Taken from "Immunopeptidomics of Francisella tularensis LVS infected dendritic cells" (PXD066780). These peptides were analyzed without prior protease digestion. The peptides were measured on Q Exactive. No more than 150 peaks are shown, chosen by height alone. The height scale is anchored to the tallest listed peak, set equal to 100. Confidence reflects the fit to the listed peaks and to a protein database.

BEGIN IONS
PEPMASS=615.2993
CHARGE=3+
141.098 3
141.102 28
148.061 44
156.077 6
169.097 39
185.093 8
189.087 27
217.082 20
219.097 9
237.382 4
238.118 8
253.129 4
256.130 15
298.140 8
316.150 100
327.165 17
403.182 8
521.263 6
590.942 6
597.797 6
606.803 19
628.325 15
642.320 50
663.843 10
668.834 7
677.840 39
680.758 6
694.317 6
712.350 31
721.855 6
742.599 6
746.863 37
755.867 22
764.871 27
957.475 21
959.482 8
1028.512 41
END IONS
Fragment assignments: 148.061 y1 +E, 219.097 y2 +A, 316.150 y3 +P, 403.182 y4 +S, 217.082 b2 +SE, 957.475 b9, 1028.512 b10 +A, 606.803 b12(2+) +PS, 642.320 b13(2+) +A, 677.840 b14(2+) +A, 764.871 b16(2+) +SS, 298.140 y3-H2O, 597.797 b12-H2O(2+), 668.834 b14-H2O(2+), 712.350 b15-H2O(2+), 755.867 b16-H2O(2+), 189.087 a2, 141.102 internal AP-CO, 169.097 internal AP, 185.093 internal PS, 238.118 internal APS-H2O, 256.130 internal APS, 327.165 internal AAPS
Match: SEEGKQRAAAPSAASSPAE
Assignment confidence: 0.99
Runners-up: none close
PTMs: none
Calculated mass: 1842.8708 Da
Precursor error: +2.9 ppm
Matched intensity: 83%
Backbone bonds with an ion: 10 of 18
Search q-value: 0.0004
From protein: Golgb1 protein (Golgb1, B2RWW2)
Residues the ladder does not order: S1-E2, E3-A9, P11-S12